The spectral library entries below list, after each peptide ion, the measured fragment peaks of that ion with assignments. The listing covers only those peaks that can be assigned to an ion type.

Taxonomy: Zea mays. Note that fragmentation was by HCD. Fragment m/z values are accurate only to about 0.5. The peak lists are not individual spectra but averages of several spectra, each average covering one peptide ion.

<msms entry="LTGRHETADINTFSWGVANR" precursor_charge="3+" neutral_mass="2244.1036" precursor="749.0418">
<mz>1152.7 1151.6 1134.6 1094.7 1038.6 1037.6 982.5 981.6 937.5 936.6 790.5 789.5 772.6 763.7 703.5 702.5 694.4 655.6 646.5 605.0 596.0 547.9 517.4 516.4 491.4 459.4 360.2 175.2 159.1</mz>
<I>10.03 33.08 12.16 15.10 12.83 28.54 19.06 49.02 19.87 36.89 25.51 80.71 10.00 13.12 15.62 45.46 10.32 26.12 41.97 39.72 10.06 23.58 14.22 56.74 100.00 13.31 18.18 13.51 10.53</I>
<label>"y10 isotope" "y10" "y10-NH3" "b10" "y9 isotope" "y9" "b9 isotope" "b9" "y8 isotope" "y8" "y7 isotope" "y7" "b14++" "b14-H2O++" "y6 isotope" "y6" "b6" "b12++" "b12-H2O++" "b11++" "b11-H2O++" "b10++" "y5 isotope" "y5" "b9++" "y4" "y3" "y1" "immonium W"</label>
</msms>
Chance of being right: 0.99

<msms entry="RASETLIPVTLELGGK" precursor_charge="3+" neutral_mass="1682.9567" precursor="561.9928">
<mz>914.6 913.7 816.6 772.5 771.5 743.5 718.5 717.5 659.5 658.5 630.5 616.4 546.4 545.4 527.4 503.4 485.4 457.4 448.5 444.3 374.3 298.2 261.2 187.2</mz>
<I>19.38 73.34 15.34 12.67 50.15 40.01 10.85 51.46 19.18 100.00 33.79 9.37 5.02 27.81 13.34 9.42 4.16 25.15 6.63 5.25 13.20 7.17 8.28 4.06</I>
<label>"y9 isotope" "y9" "y8" "b7 isotope" "b7" "a7" "y7 isotope" "y7" "b6 isotope" "b6" "a6" "y6" "b5 isotope" "b5" "b5-H2O" "y5" "y5-H2O" "y9++" "y9-H2O++" "b4" "y4" "b3-NH3" "y3" "y2-NH3"</label>
</msms>
Chance of being right: 0.99